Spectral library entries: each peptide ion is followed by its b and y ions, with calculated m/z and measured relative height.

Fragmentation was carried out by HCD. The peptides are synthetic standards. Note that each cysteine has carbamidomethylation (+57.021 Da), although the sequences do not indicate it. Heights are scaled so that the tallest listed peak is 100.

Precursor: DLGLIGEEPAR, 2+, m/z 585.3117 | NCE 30
ion at 175.119, 5 [y1]
ion at 229.118, 22 [b2]
ion at 286.140, 73 [b3]
ion at 343.209, 13 [y3]
ion at 386.203, 4 [y7++]
ion at 399.224, 32 [b4]
ion at 472.251, 11 [y4]
ion at 512.308, 4 [b5]
ion at 527.798, 4 [y10++]
ion at 601.294, 8 [y5]
ion at 658.315, 100 [y6]
ion at 771.400, 73 [y7]
ion at 884.484, 5 [y8]
ion at 941.505, 26 [y9]

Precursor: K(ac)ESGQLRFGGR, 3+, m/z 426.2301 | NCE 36
ion at 175.119, 12 [y1]
ion at 232.140, 2 [y2]
ion at 289.162, 12 [y3]
ion at 296.669, 2 [y5++]
ion at 300.155, 4 [b2]
ion at 353.211, 4 [y6++]
ion at 417.241, 2 [y7++]
ion at 436.230, 25 [y4]
ion at 445.751, 15 [y8++]
ion at 489.267, 100 [y9++]
ion at 553.789, 71 [y10++]

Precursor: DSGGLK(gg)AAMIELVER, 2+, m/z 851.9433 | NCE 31
ion at 175.119, 4 [y1]
ion at 304.162, 9 [y2]
ion at 317.109, 22 [b4]
ion at 403.230, 9 [y3]
ion at 430.193, 16 [b5]
ion at 516.314, 9 [y4]
ion at 637.350, 29 [y10++]
ion at 645.357, 21 [y5]
ion at 672.331, 21 [b6]
ion at 693.892, 10 [y11++]
ion at 722.403, 8 [y12++]
ion at 743.368, 13 [b7]
ion at 750.914, 11 [y13++]
ion at 758.441, 23 [y6]
ion at 794.430, 7 [y14++]
ion at 814.405, 10 [b8]
ion at 889.481, 35 [y7]
ion at 945.446, 5 [b9]
ion at 960.518, 70 [y8]
ion at 1031.555, 100 [y9]
ion at 1058.530, 4 [b10]
ion at 1187.573, 4 [b11]
ion at 1273.693, 27 [y10]

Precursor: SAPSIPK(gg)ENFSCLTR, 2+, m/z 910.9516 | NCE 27
ion at 175.119, 1 [y1]
ion at 256.129, 2 [b3]
ion at 343.161, 6 [b4]
ion at 456.245, 3 [b5]
ion at 549.281, 1 [y4]
ion at 636.313, 3 [y5]
ion at 683.333, 100 [y10++]
ion at 739.875, 12 [y11++]
ion at 783.382, 2 [y6]
ion at 831.917, 61 [y13++]
ion at 867.436, 1 [y14++]
ion at 897.425, 5 [y7]
ion at 1026.467, 7 [y8]
ion at 1268.605, 3 [y9]
ion at 1365.658, 89 [y10]
ion at 1478.742, 2 [y11]
ion at 1565.774, 2 [y12]

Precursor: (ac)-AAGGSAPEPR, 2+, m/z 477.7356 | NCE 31
ion at 175.119, 8 [y1]
ion at 185.092, 34 [b2]
ion at 242.114, 29 [b3]
ion at 272.172, 45 [y2]
ion at 285.156, 3 [y5++]
ion at 299.135, 20 [b4]
ion at 386.167, 5 [b5]
ion at 401.214, 3 [y3]
ion at 498.267, 100 [y4]
ion at 569.304, 33 [y5]
ion at 656.336, 25 [y6]
ion at 713.358, 32 [y7]
ion at 770.379, 52 [y8]
ion at 841.416, 5 [y9]

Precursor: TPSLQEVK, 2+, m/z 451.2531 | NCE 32
ion at 147.113, 20 [y1]
ion at 199.108, 19 [b2]
ion at 246.181, 27 [y2]
ion at 286.140, 3 [b3]
ion at 375.224, 7 [y3]
ion at 399.224, 1 [b4]
ion at 400.729, 100 [y7++]
ion at 503.282, 15 [y4]
ion at 527.282, 4 [b5]
ion at 616.366, 21 [y5]
ion at 656.325, 5 [b6]
ion at 703.398, 81 [y6]
ion at 800.451, 19 [y7]

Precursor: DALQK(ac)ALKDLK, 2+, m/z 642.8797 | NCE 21
ion at 147.113, 15 [y1]
ion at 260.197, 89 [y2]
ion at 300.155, 4 [b3]
ion at 375.224, 11 [y3]
ion at 428.214, 3 [b4]
ion at 493.306, 12 [y8++]
ion at 503.319, 4 [y4]
ion at 513.285, 4 [b9++]
ion at 549.848, 21 [y9++]
ion at 585.366, 29 [y10++]
ion at 598.320, 4 [b5]
ion at 616.403, 7 [y5]
ion at 669.357, 3 [b6]
ion at 687.440, 9 [y6]
ion at 782.441, 13 [b7]
ion at 857.545, 15 [y7]
ion at 985.604, 4 [y8]
ion at 1025.563, 100 [b9]
ion at 1138.647, 26 [b10]

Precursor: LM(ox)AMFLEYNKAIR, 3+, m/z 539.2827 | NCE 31
ion at 175.119, 17 [y1]
ion at 244.171, 2 [y4++]
ion at 261.127, 22 [b2]
ion at 288.203, 5 [y2]
ion at 301.193, 4 [y5++]
ion at 332.164, 9 [b3]
ion at 359.240, 17 [y3]
ion at 382.724, 9 [y6++]
ion at 447.246, 11 [y7++]
ion at 487.335, 11 [y4]
ion at 503.788, 24 [y8++]
ion at 577.322, 64 [y9++]
ion at 601.378, 24 [y5]
ion at 610.273, 5 [b5]
ion at 642.842, 30 [y10++]
ion at 678.361, 100 [y11++]
ion at 723.357, 3 [b6]
ion at 751.878, 50 [y12++]
ion at 764.441, 40 [y6]
ion at 852.399, 5 [b7]
ion at 893.484, 45 [y7]
ion at 1006.568, 24 [y8]
ion at 1153.636, 23 [y9]
ion at 1284.677, 3 [y10]

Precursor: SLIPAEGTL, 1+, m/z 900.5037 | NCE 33
ion at 132.102, 1 [y1]
ion at 201.123, 10 [b2]
ion at 233.150, 3 [y2]
ion at 290.171, 2 [y3]
ion at 314.207, 4 [b3]
ion at 419.214, 7 [y4]
ion at 490.251, 3 [y5]
ion at 587.304, 100 [y6]
ion at 611.340, 1 [b6]
ion at 700.388, 6 [y7]

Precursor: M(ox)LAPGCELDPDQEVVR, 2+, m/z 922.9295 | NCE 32
ion at 175.119, 5 [y1]
ion at 261.127, 45 [b2]
ion at 274.187, 2 [y2]
ion at 332.164, 38 [b3]
ion at 373.256, 3 [y3]
ion at 502.298, 2 [y4]
ion at 630.357, 20 [y5]
ion at 745.384, 2 [y6]
ion at 757.351, 29 [y13++]
ion at 792.870, 8 [y14++]
ion at 842.437, 100 [y7]
ion at 957.464, 18 [y8]
ion at 1070.548, 11 [y9]
ion at 1199.590, 8 [y10]
ion at 1359.621, 4 [y11]
ion at 1416.642, 9 [y12]
ion at 1513.695, 56 [y13]
ion at 1584.732, 4 [y14]

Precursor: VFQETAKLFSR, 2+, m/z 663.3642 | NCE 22
ion at 175.119, 7 [y1]
ion at 247.144, 22 [b2]
ion at 262.151, 10 [y2]
ion at 375.203, 21 [b3]
ion at 409.219, 18 [y3]
ion at 476.267, 8 [y8++]
ion at 504.245, 14 [b4]
ion at 522.303, 26 [y4]
ion at 540.296, 100 [y9++]
ion at 605.293, 7 [b5]
ion at 613.830, 72 [y10++]
ion at 650.398, 25 [y5]
ion at 676.330, 13 [b6]
ion at 721.436, 26 [y6]
ion at 804.425, 4 [b7]
ion at 822.483, 30 [y7]
ion at 917.509, 8 [b8]
ion at 951.526, 37 [y8]
ion at 1064.578, 6 [b9]
ion at 1079.584, 27 [y9]
ion at 1151.609, 3 [b10]

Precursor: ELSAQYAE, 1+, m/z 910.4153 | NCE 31
ion at 148.060, 56 [y1]
ion at 219.098, 62 [y2]
ion at 243.134, 100 [b2]
ion at 330.166, 73 [b3]
ion at 382.161, 58 [y3]
ion at 401.203, 60 [b4]
ion at 510.219, 42 [y4]
ion at 529.262, 82 [b5]
ion at 692.325, 49 [b6]